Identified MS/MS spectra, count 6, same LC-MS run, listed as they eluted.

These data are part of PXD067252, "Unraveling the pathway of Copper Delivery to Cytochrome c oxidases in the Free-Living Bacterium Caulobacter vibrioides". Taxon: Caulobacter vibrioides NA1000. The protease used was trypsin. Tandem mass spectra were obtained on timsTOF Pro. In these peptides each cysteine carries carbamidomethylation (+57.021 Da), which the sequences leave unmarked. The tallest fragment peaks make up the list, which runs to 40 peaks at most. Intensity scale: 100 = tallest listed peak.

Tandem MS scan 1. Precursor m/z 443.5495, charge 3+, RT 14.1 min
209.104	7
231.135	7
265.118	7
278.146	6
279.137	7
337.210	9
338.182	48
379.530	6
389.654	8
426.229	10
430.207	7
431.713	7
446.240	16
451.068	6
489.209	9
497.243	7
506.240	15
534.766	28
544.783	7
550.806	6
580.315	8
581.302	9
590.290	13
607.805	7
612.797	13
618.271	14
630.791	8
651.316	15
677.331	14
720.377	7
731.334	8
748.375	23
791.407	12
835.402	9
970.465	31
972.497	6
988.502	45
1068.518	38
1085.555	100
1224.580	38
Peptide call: NEPHRDIEYR
Est. probability: 0.99
PTMs: none | Calculated mass: 1327.6269 Da | Share of listed intensity explained: 52% | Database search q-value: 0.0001 | Observed mass: 1327.627 Da
Labelled peaks:
338.182 → y2
426.229 → y6^2
431.713 → b7^2
534.766 → y8-NH3^2
580.315 → y4
607.805 → y9^2
677.331 → y5-H2O
731.334 → b6-H2O
748.375 → int PHRDIE
988.502 → y7
1068.518 → y8-NH3
1085.555 → y8

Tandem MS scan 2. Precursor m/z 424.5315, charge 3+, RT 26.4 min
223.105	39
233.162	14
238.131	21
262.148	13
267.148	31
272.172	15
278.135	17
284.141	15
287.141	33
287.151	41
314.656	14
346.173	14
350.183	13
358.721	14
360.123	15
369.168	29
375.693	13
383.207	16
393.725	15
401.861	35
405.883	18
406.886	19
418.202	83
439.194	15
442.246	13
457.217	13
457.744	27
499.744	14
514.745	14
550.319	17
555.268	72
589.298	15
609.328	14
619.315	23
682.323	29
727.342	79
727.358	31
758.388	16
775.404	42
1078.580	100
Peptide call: SYFFTAHENR
Est. probability: 0.90
PTMs: none | Calculated mass: 1270.5731 Da | Share of listed intensity explained: 30% | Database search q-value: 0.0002 | Observed mass: 1270.573 Da
Labelled peaks:
223.105 → a2
278.135 → y4^2
418.202 → y3
439.194 → int TAHE
457.217 → int FTAH
555.268 → y4
727.342 → y6

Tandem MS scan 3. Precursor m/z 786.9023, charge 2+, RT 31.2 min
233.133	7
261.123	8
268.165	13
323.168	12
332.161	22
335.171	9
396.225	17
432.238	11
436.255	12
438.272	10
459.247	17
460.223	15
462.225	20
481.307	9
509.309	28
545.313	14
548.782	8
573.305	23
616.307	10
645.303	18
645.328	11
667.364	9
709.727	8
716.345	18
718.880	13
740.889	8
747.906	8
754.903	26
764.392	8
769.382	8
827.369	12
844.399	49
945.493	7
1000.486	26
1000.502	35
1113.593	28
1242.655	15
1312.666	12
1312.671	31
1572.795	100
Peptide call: M[Oxidation]IAGALGVQAGEFHR
Est. probability: 0.99
PTMs: oxidation on M1 | Calculated mass: 1571.7878 Da | Share of listed intensity explained: 68% | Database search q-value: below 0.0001 | Observed mass: 1571.790 Da
Labelled peaks:
233.133 → a2
261.123 → b2
268.165 → b3-CH4SO
332.161 → b3
396.225 → b5-CH4SO
459.247 → y3
460.223 → b5
509.309 → b6-CH4SO
545.313 → a6
548.782 → y10-NH3^2
573.305 → b6
645.303 → y5
716.345 → y6
754.903 → precursor-CH4SO^2
827.369 → y7-NH3
844.399 → y7
1000.502 → y9
1113.593 → y10
1312.671 → y13
1572.795 → precursor

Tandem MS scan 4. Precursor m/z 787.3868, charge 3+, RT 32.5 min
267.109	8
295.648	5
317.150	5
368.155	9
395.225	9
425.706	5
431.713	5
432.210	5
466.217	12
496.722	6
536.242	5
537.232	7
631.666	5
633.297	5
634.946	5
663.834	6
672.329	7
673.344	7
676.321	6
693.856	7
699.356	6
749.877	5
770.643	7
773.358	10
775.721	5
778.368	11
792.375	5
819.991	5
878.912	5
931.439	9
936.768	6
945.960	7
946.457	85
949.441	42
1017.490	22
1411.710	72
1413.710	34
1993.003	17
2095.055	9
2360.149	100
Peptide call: HETPAPTGASPPSLAPASTHMFR
Est. probability: 0.90
PTMs: none | Calculated mass: 2359.1379 Da | Share of listed intensity explained: 74% | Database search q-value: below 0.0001 | Observed mass: 2359.139 Da
Labelled peaks:
267.109 → b2
295.648 → y4^2
317.150 → b6^2
368.155 → b3
431.713 → b9^2
466.217 → b10-H2O^2
536.242 → b5
633.297 → b6
672.329 → b14^2
749.877 → y14^2
773.358 → b8-H2O
778.368 → y6
931.439 → b10-H2O
946.457 → y8
949.441 → b10
1017.490 → y9
1411.710 → y13
1993.003 → y20
2360.149 → precursor

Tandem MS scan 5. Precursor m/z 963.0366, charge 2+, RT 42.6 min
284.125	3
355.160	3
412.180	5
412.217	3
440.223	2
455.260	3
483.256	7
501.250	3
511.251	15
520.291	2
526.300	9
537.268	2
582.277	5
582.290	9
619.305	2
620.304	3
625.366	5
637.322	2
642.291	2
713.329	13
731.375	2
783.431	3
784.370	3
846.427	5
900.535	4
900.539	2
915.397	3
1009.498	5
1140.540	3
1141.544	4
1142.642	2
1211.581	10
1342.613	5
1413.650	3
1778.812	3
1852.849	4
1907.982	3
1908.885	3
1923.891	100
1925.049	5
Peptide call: GQVVAAVGTGGGAPVLATMLR
Est. probability: 0.90
PTMs: none | Calculated mass: 1924.0564 Da | Share of listed intensity explained: 10% | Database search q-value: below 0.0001 | Observed mass: 1924.059 Da
Labelled peaks:
455.260 → b5
520.291 → y4
526.300 → b6
625.366 → b7
783.431 → b9
900.535 → y8
1142.642 → y12
Likely interfering peptide: APDAGVAMAMYNLDESIR [z=2] - b3 284.125, b4 355.160, b5 412.180, b6 511.251, b7 582.290, y5 619.305, b8 713.329, b9 784.370, y7 846.427, y8 1009.498, y9 1140.540, y11 1342.613, y12 1413.650, y17 1852.849

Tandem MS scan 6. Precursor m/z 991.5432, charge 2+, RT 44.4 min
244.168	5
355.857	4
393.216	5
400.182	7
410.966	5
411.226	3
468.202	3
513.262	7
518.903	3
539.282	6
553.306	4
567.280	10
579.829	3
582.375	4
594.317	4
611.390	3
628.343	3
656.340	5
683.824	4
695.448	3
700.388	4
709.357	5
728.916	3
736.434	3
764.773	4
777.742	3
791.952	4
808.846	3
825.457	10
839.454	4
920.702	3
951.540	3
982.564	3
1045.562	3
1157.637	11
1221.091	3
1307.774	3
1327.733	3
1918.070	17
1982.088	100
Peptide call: NLDGLAAAVLM[Oxidation]ASERPIPK
Est. probability: 0.90
PTMs: oxidation on M11 | Calculated mass: 1981.0666 Da | Share of listed intensity explained: 22% | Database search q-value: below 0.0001 | Observed mass: 1981.072 Da
Labelled peaks:
244.168 → y2
400.182 → b4
513.262 → b5
567.280 → b6-NH3
709.357 → b8-NH3
791.952 → y15^2
825.457 → b9
1157.637 → y10
1327.733 → y12